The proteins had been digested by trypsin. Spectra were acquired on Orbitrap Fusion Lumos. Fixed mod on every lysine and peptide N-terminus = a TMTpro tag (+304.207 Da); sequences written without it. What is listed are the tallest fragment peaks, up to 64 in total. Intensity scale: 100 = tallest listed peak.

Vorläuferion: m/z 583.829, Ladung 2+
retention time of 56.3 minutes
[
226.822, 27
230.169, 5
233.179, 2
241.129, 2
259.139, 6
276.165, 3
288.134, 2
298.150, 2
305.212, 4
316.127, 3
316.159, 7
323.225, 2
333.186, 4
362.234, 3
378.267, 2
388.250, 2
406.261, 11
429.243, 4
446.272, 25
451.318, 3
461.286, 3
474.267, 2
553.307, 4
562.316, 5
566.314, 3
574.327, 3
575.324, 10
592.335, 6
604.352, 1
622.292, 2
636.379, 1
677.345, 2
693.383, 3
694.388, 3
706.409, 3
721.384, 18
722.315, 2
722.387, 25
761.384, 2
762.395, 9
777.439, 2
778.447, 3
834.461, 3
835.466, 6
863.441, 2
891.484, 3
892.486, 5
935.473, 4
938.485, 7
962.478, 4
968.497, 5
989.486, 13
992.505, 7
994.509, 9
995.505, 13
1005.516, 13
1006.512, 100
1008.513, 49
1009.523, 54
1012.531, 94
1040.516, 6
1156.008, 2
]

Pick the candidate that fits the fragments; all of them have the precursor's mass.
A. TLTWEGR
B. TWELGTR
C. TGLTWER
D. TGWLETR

Chosen: B (TWELGTR). The b and y ion matches total 2 for A, 10 for B, 2 for C and 4 for D.

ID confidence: 99%
Annotated peaks:
m/z 276.165: y2
m/z 333.186: y3
m/z 446.272: y4
m/z 575.324: y5
m/z 761.384: y6
m/z 406.261: b1
m/z 592.335: b2
m/z 721.384: b3
m/z 834.461: b4
m/z 891.484: b5
m/z 259.139: y2-NH3
m/z 316.159: y3-NH3
m/z 429.243: y4-NH3
m/z 574.327: b2-H2O
m/z 378.267: a1
m/z 693.383: a3
m/z 305.212: whole tag